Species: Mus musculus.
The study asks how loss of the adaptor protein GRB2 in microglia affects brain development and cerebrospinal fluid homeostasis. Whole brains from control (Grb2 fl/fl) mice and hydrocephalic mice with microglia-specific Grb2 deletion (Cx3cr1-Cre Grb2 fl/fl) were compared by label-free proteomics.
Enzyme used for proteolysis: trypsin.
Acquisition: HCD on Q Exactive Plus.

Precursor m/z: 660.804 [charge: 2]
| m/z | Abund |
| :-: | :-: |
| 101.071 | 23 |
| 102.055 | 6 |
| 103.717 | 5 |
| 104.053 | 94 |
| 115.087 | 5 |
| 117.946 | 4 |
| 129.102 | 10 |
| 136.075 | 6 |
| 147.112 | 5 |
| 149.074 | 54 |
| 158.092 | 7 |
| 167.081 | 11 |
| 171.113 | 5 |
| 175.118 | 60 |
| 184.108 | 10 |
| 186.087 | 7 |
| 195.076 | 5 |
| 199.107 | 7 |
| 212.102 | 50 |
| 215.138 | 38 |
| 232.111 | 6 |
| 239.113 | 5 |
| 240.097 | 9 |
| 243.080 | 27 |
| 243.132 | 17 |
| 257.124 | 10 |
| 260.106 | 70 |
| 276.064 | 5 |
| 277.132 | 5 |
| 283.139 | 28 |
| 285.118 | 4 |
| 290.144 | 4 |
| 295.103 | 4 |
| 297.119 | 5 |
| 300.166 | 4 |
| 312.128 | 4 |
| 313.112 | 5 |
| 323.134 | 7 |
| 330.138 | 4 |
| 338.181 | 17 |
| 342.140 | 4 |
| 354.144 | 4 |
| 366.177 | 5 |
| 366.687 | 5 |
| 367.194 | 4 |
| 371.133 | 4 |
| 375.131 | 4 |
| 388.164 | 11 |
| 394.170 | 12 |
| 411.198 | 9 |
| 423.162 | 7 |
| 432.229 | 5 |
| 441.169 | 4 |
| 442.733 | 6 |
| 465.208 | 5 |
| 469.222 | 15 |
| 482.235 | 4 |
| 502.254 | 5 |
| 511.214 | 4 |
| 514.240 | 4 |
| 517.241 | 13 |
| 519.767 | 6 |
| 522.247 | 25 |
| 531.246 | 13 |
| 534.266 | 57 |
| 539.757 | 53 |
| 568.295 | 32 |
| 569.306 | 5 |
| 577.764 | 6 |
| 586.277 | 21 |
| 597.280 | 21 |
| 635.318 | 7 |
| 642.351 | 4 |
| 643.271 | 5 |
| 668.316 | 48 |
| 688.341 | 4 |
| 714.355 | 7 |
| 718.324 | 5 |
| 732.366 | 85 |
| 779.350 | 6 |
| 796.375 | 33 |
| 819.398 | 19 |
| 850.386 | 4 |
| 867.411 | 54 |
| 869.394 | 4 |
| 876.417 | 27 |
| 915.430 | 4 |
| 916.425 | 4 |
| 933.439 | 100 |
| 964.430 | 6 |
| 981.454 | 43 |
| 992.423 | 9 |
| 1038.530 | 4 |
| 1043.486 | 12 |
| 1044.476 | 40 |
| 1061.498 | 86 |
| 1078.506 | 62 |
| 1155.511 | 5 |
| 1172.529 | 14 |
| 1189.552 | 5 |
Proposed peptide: MQQGGSPTPFDR - 0.99
Theoretical neutral mass: 1319.5928 Da | Explained intensity: 50% | From protein: ATP-dependent 6-phosphofructokinase, muscle type (Pfkm, P47857) | Taxon: Mus musculus | Order taken from the database: P9-F10
Assigned peaks:
* 175.12 = y1
* 290.14 = y2
* 534.27 = y4
* 635.32 = y5
* 732.37 = y6
* 366.69 = y6 2+
* 819.40 = y7
* 876.42 = y8
* 933.44 = y9
* 1061.50 = y10
* 1189.55 = y11
* 260.11 = b2
* 388.16 = b3
* 158.09 = y1-NH3
* 517.24 = y4-NH3
* 714.36 = y6-H2O
* 915.43 = y9-H2O
* 1043.49 = y10-H2O
* 1044.48 = y10-NH3
* 522.25 = y10-H2O 2+
* 1172.53 = y11-NH3
* 586.28 = y11-H2O 2+
* 243.08 = b2-NH3
* 371.13 = b3-NH3
* 232.11 = a2
* 171.11 = internal-PT-CO
* 186.09 = internal-QG
* 199.11 = internal-PT
* 257.12 = internal-QQ
* 330.14 = internal-QGGS
* 101.07 = imm Q
* 104.05 = imm M